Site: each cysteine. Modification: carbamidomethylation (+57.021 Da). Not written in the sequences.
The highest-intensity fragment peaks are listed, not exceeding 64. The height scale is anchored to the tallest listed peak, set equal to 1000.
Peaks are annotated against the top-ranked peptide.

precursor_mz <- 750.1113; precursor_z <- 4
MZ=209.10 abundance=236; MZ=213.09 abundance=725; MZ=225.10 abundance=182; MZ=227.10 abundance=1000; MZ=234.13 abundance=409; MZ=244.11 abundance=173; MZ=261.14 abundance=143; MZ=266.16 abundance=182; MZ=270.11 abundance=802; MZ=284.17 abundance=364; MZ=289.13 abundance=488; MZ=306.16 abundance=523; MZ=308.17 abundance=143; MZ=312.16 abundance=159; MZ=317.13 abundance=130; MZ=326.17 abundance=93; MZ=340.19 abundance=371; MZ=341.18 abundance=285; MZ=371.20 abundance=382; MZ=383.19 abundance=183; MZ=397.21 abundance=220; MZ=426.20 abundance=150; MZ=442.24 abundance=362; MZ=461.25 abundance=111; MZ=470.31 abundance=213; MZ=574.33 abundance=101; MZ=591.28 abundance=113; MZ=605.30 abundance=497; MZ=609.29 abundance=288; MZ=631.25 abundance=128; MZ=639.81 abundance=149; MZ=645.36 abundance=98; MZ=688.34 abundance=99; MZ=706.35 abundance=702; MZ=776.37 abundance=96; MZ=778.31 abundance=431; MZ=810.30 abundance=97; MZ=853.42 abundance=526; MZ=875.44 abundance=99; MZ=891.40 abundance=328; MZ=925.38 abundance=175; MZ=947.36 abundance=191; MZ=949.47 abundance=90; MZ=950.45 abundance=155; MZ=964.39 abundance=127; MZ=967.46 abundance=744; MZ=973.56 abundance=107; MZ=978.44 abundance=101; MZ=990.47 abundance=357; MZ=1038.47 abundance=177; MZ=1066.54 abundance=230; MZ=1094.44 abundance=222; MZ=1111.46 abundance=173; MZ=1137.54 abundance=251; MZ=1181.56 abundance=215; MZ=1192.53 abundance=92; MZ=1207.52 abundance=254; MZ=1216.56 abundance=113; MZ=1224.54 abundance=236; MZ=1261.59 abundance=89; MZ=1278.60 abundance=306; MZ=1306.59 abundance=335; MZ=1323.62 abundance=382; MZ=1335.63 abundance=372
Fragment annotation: {"y2": 284.17, "y3": 371.20, "y4": 442.24, "y5": 605.30, "y6": 706.35, "y7": 853.42, "y8": 967.46, "y9": 1066.54, "y10": 1181.56, "y10²⁺": 591.28, "y11": 1278.60, "y11²⁺": 639.81, "y12": 1335.63, "b7": 964.39, "b8": 1111.46, "b9": 1224.54, "b10": 1323.62, "y2-H2O": 266.16, "y6-H2O": 688.34, "y8-NH3": 950.45, "y11-NH3": 1261.59, "b6-NH3": 810.30, "b7-NH3": 947.36, "b8-NH3": 1094.44, "b9-NH3": 1207.52, "b10-NH3": 1306.59, "b19-H2O²⁺": 1137.54, "a2": 306.16, "int PD": 213.09, "int SH": 225.10, "int PE": 227.10, "int GPD": 270.11, "int PDV": 312.16, "int VPE": 326.17, "int PEL": 340.19, "int LGPD": 383.19, "int PELG": 397.21, "int PDVN": 426.20, "int PELGPD": 609.29}
Call: WFDTNYHFIVPELGPDVNFTYASHK (firm, 99%)
Mods: none; Precursor mass error: +0.9 ppm; Share of listed intensity explained: 72%; Bonds covered: 15 of 24; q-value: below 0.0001; Neutral mass: 2996.416 Da

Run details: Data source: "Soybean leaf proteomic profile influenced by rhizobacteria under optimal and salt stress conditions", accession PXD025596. The sample under study is from Glycine max. Sample conditions: material: leaf; setting: growth chamber, vermiculite; time: 28 days after planting. Digest: trypsin. Acquired on Q Exactive HF.